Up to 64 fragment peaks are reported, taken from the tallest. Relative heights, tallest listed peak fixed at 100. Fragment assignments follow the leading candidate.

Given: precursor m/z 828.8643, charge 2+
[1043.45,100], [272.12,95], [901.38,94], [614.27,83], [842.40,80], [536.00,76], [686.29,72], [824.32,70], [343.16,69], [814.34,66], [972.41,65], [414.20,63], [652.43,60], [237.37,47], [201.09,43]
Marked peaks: 201.09 = int. AE, 272.12 = b3, 343.16 = b4, 414.20 = b5, 614.27 = b7, 686.29 = y9, 814.34 = y11, 901.38 = y12, 972.41 = y13, 1043.45 = y14
Putative peptide: AAEAAEAAASGAAGGSGSGGH
ID confidence: 0.90
Molecular formula: C64H101N23O29 | Calculated monoisotopic mass: 1655.7136 Da | Precursor mass error: +0.3 ppm | Cleavages seen: 8 of 20 | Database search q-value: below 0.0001 | Species: Chlamydomonas reinhardtii | Measured neutral mass: 1655.714 Da | Residues the ladder does not order: A1-E3, E6-A7, G11-A12, A13-H21

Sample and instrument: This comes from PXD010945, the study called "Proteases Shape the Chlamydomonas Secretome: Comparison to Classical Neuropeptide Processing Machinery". The sample is from Chlamydomonas reinhardtii. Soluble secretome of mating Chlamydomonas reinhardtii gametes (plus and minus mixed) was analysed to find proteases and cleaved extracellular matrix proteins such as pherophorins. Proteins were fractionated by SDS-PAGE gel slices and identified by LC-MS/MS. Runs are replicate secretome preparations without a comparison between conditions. Sample conditions: material: soluble secretome of mating gametes; extract: SDS-PAGE gel slice, tryptic digest. The digest was prepared with trypsin. Source instrument: Orbitrap Fusion.